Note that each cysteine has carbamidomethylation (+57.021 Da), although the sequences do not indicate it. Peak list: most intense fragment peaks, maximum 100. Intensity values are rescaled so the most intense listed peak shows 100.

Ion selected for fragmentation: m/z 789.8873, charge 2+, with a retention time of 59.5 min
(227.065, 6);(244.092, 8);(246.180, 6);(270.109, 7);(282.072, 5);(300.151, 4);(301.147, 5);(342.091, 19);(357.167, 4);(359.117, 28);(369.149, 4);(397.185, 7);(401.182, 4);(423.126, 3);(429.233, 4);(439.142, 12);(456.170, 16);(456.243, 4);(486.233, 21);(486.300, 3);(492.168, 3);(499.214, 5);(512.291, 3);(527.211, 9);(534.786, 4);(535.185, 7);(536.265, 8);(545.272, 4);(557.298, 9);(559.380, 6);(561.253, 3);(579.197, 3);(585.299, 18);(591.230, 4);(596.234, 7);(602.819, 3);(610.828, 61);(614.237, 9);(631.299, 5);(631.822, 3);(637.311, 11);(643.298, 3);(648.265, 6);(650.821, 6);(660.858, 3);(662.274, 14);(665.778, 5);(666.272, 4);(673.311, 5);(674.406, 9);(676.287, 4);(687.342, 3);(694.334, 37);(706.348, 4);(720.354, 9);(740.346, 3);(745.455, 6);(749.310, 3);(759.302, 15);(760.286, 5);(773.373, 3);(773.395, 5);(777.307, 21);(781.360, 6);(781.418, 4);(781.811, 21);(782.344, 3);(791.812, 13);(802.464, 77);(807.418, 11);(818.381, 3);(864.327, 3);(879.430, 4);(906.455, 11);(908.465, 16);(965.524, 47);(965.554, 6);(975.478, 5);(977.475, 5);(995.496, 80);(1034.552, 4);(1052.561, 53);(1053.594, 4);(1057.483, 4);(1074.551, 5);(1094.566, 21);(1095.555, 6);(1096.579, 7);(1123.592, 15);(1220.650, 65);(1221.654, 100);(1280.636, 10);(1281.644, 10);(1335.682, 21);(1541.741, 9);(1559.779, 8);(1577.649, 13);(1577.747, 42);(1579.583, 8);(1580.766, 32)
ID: DQDPASYGADSLLVK
Assignment confidence: near certain
Close rivals: -
Theoretical neutral mass: 1577.7573 Da | Explained intensity: 42% | Precursor neutral mass: 1577.760 Da
Peak annotations: y2 at 246.180, y5 at 559.380, y6 at 674.406, y7 at 745.455, y8 at 802.464, y9 at 965.524, y10 at 1052.561, y11 at 1123.592, y12 at 1220.650, y12++ at 610.828, y13 at 1335.682, b2 at 244.092, b3 at 359.117, b4 at 456.170, b5 at 527.211, b6 at 614.237, b7 at 777.307, y10-H2O at 1034.552, b2-NH3 at 227.065, b3-NH3 at 342.091, b4-NH3 at 439.142, b6-H2O at 596.234, b7-H2O at 759.302, b7-NH3 at 760.286, a5 at 499.214, a7 at 749.310, precursor-NH3++ at 781.360, internal-DSLL at 429.233

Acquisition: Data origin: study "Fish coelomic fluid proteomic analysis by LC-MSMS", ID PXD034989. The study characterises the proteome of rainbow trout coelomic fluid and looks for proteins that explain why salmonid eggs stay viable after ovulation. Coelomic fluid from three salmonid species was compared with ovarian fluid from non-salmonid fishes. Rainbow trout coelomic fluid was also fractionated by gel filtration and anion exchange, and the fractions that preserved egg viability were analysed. The enzyme used for digestion was trypsin. Spectra were acquired on timsTOF Pro.